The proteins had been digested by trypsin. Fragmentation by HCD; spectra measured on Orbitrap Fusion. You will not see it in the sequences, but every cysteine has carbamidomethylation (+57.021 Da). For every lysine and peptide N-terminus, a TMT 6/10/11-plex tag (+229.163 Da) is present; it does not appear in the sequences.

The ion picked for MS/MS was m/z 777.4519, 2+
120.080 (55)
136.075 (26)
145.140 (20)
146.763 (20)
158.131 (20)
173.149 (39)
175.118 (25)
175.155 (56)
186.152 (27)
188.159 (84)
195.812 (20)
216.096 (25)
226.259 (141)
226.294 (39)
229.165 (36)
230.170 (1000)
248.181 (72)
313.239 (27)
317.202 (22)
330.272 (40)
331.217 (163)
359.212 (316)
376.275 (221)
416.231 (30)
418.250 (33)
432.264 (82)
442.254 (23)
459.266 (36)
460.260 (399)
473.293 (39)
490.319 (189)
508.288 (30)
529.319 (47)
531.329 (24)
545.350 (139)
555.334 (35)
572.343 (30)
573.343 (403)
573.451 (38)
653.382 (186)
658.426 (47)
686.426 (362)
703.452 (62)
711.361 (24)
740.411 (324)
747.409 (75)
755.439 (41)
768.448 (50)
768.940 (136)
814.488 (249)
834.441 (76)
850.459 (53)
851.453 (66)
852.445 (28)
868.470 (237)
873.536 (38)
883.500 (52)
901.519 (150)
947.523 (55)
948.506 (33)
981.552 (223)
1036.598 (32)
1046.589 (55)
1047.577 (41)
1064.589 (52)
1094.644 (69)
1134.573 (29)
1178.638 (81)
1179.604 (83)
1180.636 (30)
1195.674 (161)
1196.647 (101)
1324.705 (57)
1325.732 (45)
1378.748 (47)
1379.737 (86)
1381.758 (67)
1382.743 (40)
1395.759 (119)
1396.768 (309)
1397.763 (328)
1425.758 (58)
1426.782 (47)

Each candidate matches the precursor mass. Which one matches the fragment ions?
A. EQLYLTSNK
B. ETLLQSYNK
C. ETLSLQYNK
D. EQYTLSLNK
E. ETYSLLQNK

Selected: B, ETLLQSYNK. b and y ions matched: 6 for A, 16 for B, 12 for C, 6 for D and 8 for E.

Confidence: 99%
Ions assigned:
mz,ion
136.075,immonium Y
216.096,int(QS)
230.170,tag ion
331.217,a1
359.212,b1
376.275,y1
432.264,a2
442.254,b2-H2O
460.260,b2
473.293,y2-NH3
490.319,y2
545.350,a3
555.334,b3-H2O
573.343,b3
653.382,y3
686.426,b4
740.411,y4
768.448,precursor-H2O^2
768.940,precursor-NH3^2
814.488,b5
850.459,y5-H2O
851.453,y5-NH3
868.470,y5
883.500,b6-H2O
901.519,b6
981.552,y6
1064.589,b7
1094.644,y7
1178.638,b8
1195.674,y8